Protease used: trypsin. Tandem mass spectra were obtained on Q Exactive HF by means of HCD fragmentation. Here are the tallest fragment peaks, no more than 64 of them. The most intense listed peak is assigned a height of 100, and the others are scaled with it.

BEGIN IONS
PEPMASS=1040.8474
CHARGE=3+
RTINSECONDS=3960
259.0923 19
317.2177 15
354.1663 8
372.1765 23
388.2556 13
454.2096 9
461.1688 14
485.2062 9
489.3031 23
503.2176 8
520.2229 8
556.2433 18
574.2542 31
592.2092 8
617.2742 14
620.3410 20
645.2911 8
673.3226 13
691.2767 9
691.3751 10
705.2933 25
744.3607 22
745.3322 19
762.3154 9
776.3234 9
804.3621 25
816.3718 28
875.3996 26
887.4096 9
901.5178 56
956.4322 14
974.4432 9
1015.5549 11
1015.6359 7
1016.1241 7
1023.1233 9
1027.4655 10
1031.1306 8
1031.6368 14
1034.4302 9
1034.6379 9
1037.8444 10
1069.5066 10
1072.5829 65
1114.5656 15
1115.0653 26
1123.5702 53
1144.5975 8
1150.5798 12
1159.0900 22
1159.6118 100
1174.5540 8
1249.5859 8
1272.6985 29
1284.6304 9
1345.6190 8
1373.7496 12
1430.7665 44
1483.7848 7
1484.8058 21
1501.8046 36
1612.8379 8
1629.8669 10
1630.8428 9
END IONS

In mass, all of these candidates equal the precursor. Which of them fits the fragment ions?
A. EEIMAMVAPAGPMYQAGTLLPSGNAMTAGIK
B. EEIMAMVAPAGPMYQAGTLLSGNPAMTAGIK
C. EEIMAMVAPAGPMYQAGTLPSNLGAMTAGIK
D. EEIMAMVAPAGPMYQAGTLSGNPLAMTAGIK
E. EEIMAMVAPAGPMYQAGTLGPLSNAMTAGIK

Pick D, EEIMAMVAPAGPMYQAGTLSGNPLAMTAGIK. Counting the matched b and y ions gives 20 for A, 20 for B, 20 for C, 23 for D and 20 for E.

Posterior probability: 0.99
Assignments: 317.2177 y3; 388.2556 y4; 489.3031 y5; 620.3410 y6; 691.3751 y7; 901.5178 y9; 1015.5549 y10; 1072.5829 y11; 1159.6118 y12; 1272.6985 y13; 1373.7496 y14; 1430.7665 y15; 1501.8046 y16; 1629.8669 y17; 1123.5702 y23^2; 1159.0900 y24^2; 259.0923 b2; 372.1765 b3; 503.2176 b4; 574.2542 b5; 705.2933 b6; 804.3621 b7; 875.3996 b8; 1483.7848 y16-H2O; 1612.8379 y17-NH3; 1114.5656 y23-H2O^2; 1115.0653 y23-NH3^2; 1150.5798 y24-NH3^2; 354.1663 b3-H2O; 485.2062 b4-H2O; 556.2433 b5-H2O; 454.2096 internal PAGPM; 520.2229 internal PMYQ; 617.2742 internal PAGPMY